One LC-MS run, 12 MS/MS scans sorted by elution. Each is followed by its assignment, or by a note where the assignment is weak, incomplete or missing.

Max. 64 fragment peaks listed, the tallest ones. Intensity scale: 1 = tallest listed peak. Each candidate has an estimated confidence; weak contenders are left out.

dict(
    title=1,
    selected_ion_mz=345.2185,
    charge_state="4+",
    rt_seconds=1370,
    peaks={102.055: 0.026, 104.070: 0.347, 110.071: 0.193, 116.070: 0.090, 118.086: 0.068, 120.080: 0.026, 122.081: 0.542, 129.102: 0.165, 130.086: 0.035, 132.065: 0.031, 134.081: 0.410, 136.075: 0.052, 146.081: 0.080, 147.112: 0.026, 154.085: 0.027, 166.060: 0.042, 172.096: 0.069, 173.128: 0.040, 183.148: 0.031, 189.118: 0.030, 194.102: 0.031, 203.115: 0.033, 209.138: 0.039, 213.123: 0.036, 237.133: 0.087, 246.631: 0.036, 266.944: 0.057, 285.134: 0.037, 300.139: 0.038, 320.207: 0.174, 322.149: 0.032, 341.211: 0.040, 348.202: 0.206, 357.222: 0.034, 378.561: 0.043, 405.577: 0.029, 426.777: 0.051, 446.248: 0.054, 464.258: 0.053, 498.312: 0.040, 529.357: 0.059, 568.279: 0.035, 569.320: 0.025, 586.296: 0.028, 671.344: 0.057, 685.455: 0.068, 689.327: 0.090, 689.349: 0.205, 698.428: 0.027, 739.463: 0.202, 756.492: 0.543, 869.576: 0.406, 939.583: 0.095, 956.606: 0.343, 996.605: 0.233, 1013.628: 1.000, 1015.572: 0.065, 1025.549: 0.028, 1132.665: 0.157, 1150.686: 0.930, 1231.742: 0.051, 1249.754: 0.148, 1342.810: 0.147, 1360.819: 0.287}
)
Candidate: KVHGSLARAGKVR-[Amidated]
Certainty: 0.99
Competing matches: none found
Annotated peaks: 1013.63 y10 | 1150.69 y11 | 756.49 y7 | 869.58 y8 | 956.61 y9 | 996.61 y10-NH3 | 348.20 b3-NH3 | 739.46 y7-NH3 | 110.07 immonium H | 1249.75 y12 | 939.58 y9-NH3 | 237.13 int(VH) | 685.46 y6 | 529.36 y5 | 1231.74 y12-H2O | 426.78 y8-NH3^2 | 498.31 y10-H2O^2 | 209.14 int(VH-CO) | 246.63 b5-NH3^2 | 203.12 b4-NH3^2

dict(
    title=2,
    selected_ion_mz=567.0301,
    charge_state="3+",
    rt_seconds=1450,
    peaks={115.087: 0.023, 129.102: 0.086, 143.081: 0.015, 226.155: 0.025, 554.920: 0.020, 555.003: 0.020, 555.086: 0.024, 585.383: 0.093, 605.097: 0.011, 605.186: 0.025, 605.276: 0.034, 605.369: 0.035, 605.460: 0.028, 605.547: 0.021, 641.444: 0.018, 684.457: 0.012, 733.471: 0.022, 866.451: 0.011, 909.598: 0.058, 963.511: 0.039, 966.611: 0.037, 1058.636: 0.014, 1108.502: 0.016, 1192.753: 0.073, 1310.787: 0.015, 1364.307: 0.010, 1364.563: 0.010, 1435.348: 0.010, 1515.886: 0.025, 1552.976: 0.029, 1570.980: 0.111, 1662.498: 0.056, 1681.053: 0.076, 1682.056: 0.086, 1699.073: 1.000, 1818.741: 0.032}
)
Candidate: KGKKYKPLDLRPKK
Certainty: 0.90
Competing matches: none found
Annotated peaks: 1699.07 prec | 1570.98 y13 | 129.10 y1-H2O | 966.61 y8 | 1552.98 b13 | 733.47 b6 | 641.44 y5 | 1310.79 b11-NH3 | 1058.64 b9

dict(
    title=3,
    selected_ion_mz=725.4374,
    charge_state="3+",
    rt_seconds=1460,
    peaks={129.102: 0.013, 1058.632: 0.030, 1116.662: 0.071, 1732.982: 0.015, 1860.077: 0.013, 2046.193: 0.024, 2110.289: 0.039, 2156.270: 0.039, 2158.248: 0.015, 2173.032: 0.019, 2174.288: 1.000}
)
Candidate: KGKKYKPLDLRPKKTRAM[Oxidation]
Certainty: 0.60
Competing matches: none found
Annotated peaks: 2174.29 prec | 1116.66 y9 | 1058.63 b9 | 2046.19 y17 | 1732.98 y14

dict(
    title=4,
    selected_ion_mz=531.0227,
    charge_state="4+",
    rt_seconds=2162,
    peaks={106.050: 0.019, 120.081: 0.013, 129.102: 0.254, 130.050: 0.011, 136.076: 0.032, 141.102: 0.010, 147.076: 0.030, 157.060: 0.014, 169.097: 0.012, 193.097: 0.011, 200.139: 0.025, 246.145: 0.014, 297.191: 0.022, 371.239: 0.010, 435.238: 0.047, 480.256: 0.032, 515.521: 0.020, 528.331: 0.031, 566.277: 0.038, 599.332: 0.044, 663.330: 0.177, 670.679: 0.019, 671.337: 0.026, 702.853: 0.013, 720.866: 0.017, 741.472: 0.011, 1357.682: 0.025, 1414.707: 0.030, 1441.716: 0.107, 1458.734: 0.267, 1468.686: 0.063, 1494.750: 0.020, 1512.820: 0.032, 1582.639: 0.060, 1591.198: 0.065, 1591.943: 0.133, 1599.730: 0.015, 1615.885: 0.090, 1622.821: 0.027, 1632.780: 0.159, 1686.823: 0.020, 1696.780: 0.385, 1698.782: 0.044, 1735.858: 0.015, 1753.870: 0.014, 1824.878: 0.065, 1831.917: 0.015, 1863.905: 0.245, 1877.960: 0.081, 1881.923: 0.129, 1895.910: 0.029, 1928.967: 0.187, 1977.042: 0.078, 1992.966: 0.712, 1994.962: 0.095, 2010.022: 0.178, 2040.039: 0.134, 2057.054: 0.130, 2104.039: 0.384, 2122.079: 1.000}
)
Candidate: KPAKPMSQMRMATPMLM[Oxidation]R
Certainty: 0.95
Competing matches: none found
Annotated peaks: 1992.97 y17 | 1696.78 y14 | 1458.73 b13 | 1928.97 y17-CH4SO | 663.33 y5 | 1632.78 y14-CH4SO | 1441.72 b13-NH3 | 1824.88 y15 | 1468.69 y12 | 435.24 y3 | 599.33 y5-CH4SO | 566.28 y4 | 1895.91 y16 | 1357.68 b12 | 297.19 b3 | 1686.82 b15 | 720.87 b13-H2O^2 | 1599.73 y13 | 1831.92 y16-CH4SO | 371.24 y3-CH4SO

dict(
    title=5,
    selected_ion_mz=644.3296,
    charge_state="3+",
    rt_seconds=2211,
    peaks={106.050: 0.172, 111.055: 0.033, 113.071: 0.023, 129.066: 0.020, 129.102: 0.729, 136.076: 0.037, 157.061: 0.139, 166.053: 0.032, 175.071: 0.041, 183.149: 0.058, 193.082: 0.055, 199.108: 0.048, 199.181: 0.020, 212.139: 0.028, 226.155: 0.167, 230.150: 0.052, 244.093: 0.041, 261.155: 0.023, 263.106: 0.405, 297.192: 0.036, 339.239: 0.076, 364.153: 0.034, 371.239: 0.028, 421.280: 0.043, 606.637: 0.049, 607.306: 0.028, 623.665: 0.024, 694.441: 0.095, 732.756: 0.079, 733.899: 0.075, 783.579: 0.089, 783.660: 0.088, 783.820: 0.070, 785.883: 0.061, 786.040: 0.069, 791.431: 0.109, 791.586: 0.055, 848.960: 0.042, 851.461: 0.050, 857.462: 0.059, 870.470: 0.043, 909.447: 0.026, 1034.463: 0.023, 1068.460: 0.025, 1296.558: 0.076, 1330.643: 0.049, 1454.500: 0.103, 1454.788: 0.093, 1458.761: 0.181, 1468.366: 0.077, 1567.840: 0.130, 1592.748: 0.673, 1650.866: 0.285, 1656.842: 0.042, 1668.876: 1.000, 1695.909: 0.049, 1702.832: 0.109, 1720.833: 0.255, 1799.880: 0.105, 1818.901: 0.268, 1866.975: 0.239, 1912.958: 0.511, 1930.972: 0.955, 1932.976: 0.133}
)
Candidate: LPKPAKPMSQMRMATPM[Oxidation]
Certainty: 0.99
Competing matches: none found
Annotated peaks: 1668.88 b15 | 1930.97 prec | 1592.75 y14 | 263.11 y2 | 1650.87 b15-H2O | 1720.83 y15 | 1702.83 y15-H2O | 1799.88 y16-H2O | 339.24 b3 | 1296.56 y11 | 183.15 a2 | 606.64 y16^3 | 199.11 y2-CH4SO | 1656.84 y15-CH4SO | 297.19 int(KPA) | 364.15 y3 | 166.05 y1 | 909.45 y16^2 | 1068.46 y9

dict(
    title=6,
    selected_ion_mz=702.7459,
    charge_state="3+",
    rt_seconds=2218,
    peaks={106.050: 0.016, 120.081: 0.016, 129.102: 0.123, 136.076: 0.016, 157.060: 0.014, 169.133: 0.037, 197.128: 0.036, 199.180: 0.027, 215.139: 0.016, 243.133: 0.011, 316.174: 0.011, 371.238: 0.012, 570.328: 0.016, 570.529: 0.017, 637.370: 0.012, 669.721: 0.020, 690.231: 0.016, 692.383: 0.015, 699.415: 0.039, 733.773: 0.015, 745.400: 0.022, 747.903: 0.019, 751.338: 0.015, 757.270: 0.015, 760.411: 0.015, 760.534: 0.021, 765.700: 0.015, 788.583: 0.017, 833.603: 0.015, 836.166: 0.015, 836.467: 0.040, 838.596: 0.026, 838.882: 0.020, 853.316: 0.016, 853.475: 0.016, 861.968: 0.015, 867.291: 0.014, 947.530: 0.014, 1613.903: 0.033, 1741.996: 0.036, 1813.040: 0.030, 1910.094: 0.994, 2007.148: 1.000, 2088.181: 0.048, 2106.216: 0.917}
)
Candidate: VPPAKEFLLFKHPKRTPT
Certainty: 0.90
Competing matches: none found
Annotated peaks: 2007.15 y17 | 1910.09 y16 | 2106.22 prec | 836.47 y7 | 699.42 y6 | 169.13 a2 | 197.13 b2 | 1742.00 y14 | 1613.90 y13 | 1813.04 y15 | 669.72 y17^3 | 120.08 immonium F | 947.53 y8-NH3 | 637.37 y16^3

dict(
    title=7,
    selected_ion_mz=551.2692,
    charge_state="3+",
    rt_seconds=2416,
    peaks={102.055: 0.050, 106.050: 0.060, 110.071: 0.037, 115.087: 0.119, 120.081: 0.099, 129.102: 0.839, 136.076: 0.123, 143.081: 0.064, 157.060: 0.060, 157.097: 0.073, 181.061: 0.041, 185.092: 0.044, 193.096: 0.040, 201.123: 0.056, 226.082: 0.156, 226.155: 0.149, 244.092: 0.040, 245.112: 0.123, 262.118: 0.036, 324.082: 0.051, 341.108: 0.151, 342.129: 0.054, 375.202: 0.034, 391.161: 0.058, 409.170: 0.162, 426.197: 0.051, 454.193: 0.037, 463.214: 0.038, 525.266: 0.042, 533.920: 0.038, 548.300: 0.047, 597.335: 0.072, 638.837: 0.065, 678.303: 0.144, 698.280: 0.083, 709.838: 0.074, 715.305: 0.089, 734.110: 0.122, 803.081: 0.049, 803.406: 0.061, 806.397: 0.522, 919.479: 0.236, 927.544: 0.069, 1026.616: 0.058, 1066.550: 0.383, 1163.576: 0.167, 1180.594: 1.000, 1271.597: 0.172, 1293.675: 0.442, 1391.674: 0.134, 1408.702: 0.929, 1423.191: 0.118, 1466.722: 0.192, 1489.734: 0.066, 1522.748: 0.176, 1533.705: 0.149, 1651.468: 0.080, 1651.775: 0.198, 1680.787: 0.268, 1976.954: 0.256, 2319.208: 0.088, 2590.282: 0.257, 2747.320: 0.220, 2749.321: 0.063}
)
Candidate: ENDLNFIKQSKDGSG
Certainty: 0.99
Competing matches: none found
Annotated peaks: 1180.59 y11 | 1408.70 y13 | 806.40 y8 | 1293.68 y12 | 1066.55 y10 | 919.48 y9 | 1522.75 y14 | 1163.58 y11-NH3 | 226.08 b2-H2O | 341.11 b3-H2O | 678.30 y7 | 1391.67 y13-NH3 | 120.08 immonium F | 715.31 b6-H2O | 1489.73 b13 | 102.06 a1 | 525.27 y10-NH3^2 | 244.09 b2 | 463.21 y5 | 454.19 b4-H2O | 262.12 int(NF) | 375.20 int(LNF)

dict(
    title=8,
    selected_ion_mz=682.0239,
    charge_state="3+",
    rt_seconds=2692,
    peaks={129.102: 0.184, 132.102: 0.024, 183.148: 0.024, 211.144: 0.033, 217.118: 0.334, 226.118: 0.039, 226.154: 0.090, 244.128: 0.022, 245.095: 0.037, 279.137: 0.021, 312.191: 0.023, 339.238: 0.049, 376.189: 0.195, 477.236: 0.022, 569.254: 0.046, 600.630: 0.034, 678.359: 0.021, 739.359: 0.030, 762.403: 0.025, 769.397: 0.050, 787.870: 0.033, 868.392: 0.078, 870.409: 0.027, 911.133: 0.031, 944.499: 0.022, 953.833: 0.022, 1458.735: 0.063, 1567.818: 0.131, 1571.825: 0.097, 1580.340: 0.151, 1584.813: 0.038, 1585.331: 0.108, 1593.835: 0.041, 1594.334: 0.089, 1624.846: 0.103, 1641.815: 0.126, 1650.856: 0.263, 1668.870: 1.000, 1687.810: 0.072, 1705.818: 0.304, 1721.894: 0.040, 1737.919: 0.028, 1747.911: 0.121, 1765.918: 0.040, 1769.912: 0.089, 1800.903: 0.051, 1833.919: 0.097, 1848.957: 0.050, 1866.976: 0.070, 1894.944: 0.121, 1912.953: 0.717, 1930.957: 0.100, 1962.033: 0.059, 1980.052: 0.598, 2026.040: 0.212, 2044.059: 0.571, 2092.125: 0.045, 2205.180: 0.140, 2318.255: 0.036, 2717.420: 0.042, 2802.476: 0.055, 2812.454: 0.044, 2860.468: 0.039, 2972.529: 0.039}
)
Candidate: LPKPAKPMSQMRMATPM[Oxidation]L
Certainty: 0.90
Competing matches: none found
Annotated peaks: 1668.87 b15 | 1912.95 b17 | 2044.06 prec | 1705.82 y15 | 1650.86 b15-H2O | 376.19 y3 | 1567.82 b14 | 1641.82 y15-CH4SO | 1747.91 b16-H2O | 1894.94 b17-H2O | 1930.96 y17 | 1833.92 y16 | 226.15 int(PK) | 1769.91 y16-CH4SO | 1687.81 y15-H2O | 1866.98 y17-CH4SO | 1848.96 b17-CH4SO | 339.24 b3 | 1765.92 b16 | 245.10 int(PM[Oxidation]) | 211.14 b2 | 1737.92 a16 | 132.10 y1 | 183.15 a2 | 312.19 y3-CH4SO | 477.24 y4 | 279.14 y2

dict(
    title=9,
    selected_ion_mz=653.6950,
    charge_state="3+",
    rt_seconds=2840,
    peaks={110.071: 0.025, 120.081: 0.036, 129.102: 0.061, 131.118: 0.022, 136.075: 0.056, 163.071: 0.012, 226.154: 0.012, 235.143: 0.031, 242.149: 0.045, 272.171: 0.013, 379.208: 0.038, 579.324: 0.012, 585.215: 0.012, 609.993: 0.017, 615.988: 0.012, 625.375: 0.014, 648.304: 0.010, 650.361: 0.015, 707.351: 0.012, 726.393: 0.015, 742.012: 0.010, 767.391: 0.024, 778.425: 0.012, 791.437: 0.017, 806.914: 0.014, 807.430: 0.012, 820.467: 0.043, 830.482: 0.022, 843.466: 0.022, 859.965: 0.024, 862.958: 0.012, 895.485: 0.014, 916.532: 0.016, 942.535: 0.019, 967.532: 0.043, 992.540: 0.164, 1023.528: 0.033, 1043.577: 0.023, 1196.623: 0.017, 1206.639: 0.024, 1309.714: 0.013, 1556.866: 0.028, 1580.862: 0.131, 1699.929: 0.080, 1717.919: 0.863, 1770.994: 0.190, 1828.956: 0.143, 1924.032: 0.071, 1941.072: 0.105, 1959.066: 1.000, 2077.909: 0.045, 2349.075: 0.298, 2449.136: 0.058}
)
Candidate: LQHGTILGFPKAKIYEGS
Certainty: 0.99
Competing matches: none found
Annotated peaks: 1959.07 prec | 1717.92 y16 | 992.54 y9 | 1828.96 y17-NH3 | 1580.86 y15 | 136.08 immonium Y | 242.15 b2 | 820.47 b8 | 967.53 b9 | 379.21 b3 | 120.08 immonium F | 110.07 immonium H | 767.39 y7 | 1196.62 y11 | 650.36 b6 | 895.49 y8 | 1309.71 y12 | 226.15 int(PK) | 163.07 y2

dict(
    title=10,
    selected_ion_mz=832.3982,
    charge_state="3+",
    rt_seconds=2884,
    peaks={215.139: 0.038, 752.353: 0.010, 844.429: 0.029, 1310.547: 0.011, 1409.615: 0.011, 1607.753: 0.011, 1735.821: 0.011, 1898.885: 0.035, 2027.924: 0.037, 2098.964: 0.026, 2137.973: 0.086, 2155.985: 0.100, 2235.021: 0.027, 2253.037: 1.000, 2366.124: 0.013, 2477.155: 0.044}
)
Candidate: ELPGAEYQYKEDEVWEERKP
Certainty: 0.90
Competing matches: none found
Annotated peaks: 2253.04 y18 | 2155.99 y17 | 2137.97 y17-H2O | 215.14 a2 | 2027.92 y15 | 1898.89 y14 | 844.43 y6 | 2098.96 y16 | 2366.12 y19 | 1735.82 y13 | 1607.75 y12

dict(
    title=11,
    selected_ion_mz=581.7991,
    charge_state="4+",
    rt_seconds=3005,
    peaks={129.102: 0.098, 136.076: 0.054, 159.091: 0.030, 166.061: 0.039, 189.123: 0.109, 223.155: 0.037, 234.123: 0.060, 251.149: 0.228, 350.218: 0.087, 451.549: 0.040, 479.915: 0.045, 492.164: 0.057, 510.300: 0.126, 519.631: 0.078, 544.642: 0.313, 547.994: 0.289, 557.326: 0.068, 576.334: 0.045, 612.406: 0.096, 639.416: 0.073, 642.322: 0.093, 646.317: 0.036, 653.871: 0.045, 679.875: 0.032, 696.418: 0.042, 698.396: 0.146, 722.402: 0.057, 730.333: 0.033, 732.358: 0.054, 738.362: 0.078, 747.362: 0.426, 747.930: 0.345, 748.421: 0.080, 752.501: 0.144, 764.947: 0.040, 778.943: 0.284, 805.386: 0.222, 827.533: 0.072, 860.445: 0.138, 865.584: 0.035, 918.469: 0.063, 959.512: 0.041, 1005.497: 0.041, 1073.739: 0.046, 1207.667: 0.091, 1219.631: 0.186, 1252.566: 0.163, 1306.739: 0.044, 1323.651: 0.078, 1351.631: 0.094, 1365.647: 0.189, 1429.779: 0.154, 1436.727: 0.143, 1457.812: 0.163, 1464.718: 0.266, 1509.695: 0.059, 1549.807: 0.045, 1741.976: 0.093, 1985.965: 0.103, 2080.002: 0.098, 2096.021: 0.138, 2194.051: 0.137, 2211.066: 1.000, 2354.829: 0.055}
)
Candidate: LPQSYLIHEHM[Oxidation]VITDRIEN
Certainty: 0.90
Competing matches: none found
Annotated peaks: 2211.07 y18 | 747.36 y6 | 1464.72 b12 | 1365.65 b11 | 1436.73 a12 | 860.45 y7 | 2096.02 y17-H2O | 2194.05 y18-NH3 | 1985.97 y16 | 1509.70 y12 | 136.08 immonium Y | 959.51 y8 | 646.32 y5 | 730.33 y6-NH3

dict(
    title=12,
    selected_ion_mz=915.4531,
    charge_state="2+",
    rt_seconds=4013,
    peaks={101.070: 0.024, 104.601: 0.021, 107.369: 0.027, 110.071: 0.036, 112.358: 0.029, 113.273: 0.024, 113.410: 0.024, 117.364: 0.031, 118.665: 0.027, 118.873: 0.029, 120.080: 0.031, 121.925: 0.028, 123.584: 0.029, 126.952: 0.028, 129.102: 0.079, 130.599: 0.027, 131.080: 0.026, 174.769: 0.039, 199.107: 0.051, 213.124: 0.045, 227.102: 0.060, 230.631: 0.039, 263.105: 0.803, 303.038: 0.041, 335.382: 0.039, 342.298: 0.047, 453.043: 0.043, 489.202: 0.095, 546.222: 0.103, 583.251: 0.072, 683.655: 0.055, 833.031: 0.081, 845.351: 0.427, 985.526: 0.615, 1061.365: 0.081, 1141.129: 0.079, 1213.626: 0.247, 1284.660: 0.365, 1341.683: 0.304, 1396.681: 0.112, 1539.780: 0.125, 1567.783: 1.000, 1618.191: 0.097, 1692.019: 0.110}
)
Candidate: ATPMLMRALPMAGPEPM[Oxidation]
Certainty: 0.90
Competing matches: none found
Annotated peaks: 1567.78 b15 | 263.11 y2 | 985.53 b9 | 845.35 y8 | 1284.66 b12 | 1341.68 b13 | 1213.63 b11 | 1539.78 a15 | 546.22 y5 | 489.20 y4 | 583.25 int(PMAGPE) | 227.10 int(PE) | 199.11 y2-CH4SO

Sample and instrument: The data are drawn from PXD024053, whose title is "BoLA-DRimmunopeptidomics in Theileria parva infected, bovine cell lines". Sample: Bos taurus. Immunopeptidomics of Theileria parva-infected bovine lymphocyte cell lines with defined BoLA genotypes, to identify parasite peptides presented by BoLA-I and BoLA-DR as candidate T-cell antigens. These runs hold BoLA-DR (ILA-21) eluted peptides from individual cell lines, split into pooled odd and even HPLC fractions. Cell lysis, BoLA-I depletion then BoLA-DR immunoaffinity capture (ILA-21), acid elution, RP-HPLC fractionation with odd/even pooling; nanoLC-MS/MS on PepMap C18, HCD top20 on Orbitrap Fusion Lumos or Q Exactive HF-X. A protease was not used on the sample before the peptides were measured.